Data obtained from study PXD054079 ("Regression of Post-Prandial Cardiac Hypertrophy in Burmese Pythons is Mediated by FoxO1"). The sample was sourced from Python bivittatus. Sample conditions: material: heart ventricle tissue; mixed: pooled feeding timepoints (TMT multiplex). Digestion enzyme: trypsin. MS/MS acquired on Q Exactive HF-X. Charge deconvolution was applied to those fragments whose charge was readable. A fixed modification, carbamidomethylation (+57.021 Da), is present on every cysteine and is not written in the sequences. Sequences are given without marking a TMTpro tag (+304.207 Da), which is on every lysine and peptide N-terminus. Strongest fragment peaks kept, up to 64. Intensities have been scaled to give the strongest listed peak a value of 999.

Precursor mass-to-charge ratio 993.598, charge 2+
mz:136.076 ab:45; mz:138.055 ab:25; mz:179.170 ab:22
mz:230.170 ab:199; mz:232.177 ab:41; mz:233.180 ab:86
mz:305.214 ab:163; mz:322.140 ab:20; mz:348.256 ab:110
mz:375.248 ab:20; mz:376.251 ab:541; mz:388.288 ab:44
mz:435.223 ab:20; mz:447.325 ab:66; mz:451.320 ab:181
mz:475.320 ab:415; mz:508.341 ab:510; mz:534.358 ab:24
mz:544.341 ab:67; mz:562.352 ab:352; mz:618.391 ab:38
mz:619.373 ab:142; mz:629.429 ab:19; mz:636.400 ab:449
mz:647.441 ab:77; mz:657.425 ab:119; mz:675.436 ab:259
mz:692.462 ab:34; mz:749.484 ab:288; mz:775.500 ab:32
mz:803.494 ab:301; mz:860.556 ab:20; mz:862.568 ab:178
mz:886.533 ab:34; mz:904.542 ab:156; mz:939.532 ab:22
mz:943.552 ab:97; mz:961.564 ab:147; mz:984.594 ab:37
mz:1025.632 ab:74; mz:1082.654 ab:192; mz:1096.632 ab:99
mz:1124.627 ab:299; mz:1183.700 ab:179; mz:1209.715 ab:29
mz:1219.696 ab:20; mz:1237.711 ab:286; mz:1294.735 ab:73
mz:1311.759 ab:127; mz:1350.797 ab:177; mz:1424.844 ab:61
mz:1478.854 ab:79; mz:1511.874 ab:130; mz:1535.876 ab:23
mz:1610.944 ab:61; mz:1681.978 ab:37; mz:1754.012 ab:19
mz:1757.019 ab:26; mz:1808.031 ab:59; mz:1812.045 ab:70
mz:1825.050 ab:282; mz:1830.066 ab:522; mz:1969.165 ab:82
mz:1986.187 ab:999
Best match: AVSIQTGYLIQGK
How sure: 0.99
PTMs: only the fixed ones; Elemental formula: C78[13C]14H154N18[15N]4O25; Share of listed intensity explained: 83%; Bond coverage: 12 of 12; Source protein: START domain-containing protein 10 (STARD10, A0A9F2N948); Order not shown by the fragments: none
Labelled peaks: 451.320: y1; 508.341: y2; 636.400: y3; 749.484: y4; 862.568: y5; 1025.632: y6; 1082.654: y7; 1183.700: y8; 1311.759: y9; 1424.844: y10; 1511.874: y11; 1610.944: y12; 376.251: b1; 475.320: b2; 562.352: b3; 675.436: b4; 803.494: b5; 904.542: b6; 961.564: b7; 1124.627: b8; 1237.711: b9; 1350.797: b10; 1478.854: b11; 1535.876: b12; 618.391: y3-H2O; 619.373: y3-NH3; 1294.735: y9-NH3; 544.341: b3-H2O; 657.425: b4-H2O; 886.533: b6-H2O; 943.552: b7-H2O; 1219.696: b9-H2O; 348.256: a1; 447.325: a2; 534.358: a3; 647.441: a4; 775.500: a5; 1096.632: a8; 1209.715: a9; 984.594: parent-H2O²⁺; 1986.187: parent; 322.140: internal TGY; 435.223: internal TGYL; 136.076: Y immonium; 305.214: tag ion